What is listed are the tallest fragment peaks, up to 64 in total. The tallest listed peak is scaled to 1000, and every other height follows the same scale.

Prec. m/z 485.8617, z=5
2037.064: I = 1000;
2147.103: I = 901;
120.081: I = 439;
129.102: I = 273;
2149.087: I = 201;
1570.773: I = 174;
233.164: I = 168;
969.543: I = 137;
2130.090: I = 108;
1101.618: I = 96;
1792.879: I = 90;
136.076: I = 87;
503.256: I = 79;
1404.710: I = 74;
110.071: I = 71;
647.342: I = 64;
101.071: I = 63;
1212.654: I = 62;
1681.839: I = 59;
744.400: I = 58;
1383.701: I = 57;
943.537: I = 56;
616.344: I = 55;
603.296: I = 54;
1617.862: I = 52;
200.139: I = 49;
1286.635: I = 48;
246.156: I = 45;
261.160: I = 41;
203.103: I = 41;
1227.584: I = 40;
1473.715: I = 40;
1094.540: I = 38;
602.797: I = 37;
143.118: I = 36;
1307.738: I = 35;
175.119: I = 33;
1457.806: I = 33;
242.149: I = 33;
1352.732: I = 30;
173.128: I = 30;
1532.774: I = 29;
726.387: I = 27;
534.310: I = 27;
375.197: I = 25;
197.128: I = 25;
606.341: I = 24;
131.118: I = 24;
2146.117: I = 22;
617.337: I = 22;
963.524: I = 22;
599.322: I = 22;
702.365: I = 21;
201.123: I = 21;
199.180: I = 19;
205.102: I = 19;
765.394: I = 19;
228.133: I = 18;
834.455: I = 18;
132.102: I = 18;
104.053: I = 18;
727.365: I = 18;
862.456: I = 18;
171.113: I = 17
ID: FLQPGSQRKPPMDAKQIQEAR
Estimated confidence: high
Modified residues: none | Elemental formula: C105H173N33O31S | Theoretical neutral mass: 2424.2696 Da | Precursor error: +1.0 ppm | Cleavages seen: 14 of 20 | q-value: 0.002 | Observed mass: 2424.272 Da
Identified fragments:
- immonium Q, 101.071
- immonium M, 104.053
- immonium F, 120.081
- y(1), 175.119
- internal AK, 200.139
- a(2), 233.164
- internal LQ, 242.149
- y(2), 246.156
- b(2), 261.160
- y(3), 375.197
- y(4), 503.256
- y(15)^3, 599.322
- y(5), 616.344
- y(17)^3, 647.342
- y(6)-18, 726.387
- y(6)-17, 727.365
- y(6), 744.400
- y(14)^2, 834.455
- y(8), 943.537
- y(11), 1286.635
- y(12), 1383.701
- y(18), 2037.064
- y(19)-18, 2147.103

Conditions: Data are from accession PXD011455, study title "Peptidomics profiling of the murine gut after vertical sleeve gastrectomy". The sample under study is from Mus musculus. Recorded for this sample: extract: 80% acetonitrile supernatant, HLB solid phase extraction, reduced and alkylated peptides. The peptides were measured without protease digestion. Instrument = Q Exactive.